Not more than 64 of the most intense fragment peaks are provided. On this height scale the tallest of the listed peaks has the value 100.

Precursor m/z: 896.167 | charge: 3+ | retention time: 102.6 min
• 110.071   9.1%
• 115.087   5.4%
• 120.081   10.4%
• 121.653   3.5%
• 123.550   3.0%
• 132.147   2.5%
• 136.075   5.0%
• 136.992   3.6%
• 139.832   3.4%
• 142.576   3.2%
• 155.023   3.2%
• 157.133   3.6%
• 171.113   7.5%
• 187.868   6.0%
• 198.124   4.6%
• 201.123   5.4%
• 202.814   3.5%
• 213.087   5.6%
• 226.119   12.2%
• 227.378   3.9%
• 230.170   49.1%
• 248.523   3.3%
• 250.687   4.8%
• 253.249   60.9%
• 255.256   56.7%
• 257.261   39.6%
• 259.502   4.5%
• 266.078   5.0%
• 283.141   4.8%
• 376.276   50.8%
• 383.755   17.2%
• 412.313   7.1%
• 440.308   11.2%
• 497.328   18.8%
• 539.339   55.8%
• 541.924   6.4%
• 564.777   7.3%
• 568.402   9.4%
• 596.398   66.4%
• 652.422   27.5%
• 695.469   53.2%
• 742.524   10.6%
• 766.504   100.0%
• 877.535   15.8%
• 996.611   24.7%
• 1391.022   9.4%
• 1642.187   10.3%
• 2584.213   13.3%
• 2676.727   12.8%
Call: [TMT6plex]-PLGVVAMVLGIDDENGPQLYK[TMT6plex] - 99%
Modifications: a TMT 6/10/11-plex tag on the N-terminus and a TMT 6/10/11-plex tag on K21
Calculated monoisotopic mass: 2685.4817 Da
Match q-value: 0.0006
Precursor neutral mass: 2685.479 Da
Ions assigned:
  376.276 y1
  539.339 y2
  652.422 y3
  877.535 y5
  440.308 b2
  497.328 b3
  596.398 b4
  695.469 b5
  766.504 b6
  996.611 b8
  412.313 a2
  568.402 a4
  171.113 internal LG
  198.124 internal PQ-CO
  226.119 internal PQ
  283.141 internal GPQ
  136.075 Imm-Y
  230.170 intact tag

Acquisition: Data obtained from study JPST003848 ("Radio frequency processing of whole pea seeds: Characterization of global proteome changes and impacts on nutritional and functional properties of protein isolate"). organism=Lathyrus oleraceus subsp. oleraceus. Conditions of this sample: material: seed protein isolate. The digestion used trypsin. Source instrument: Q Exactive.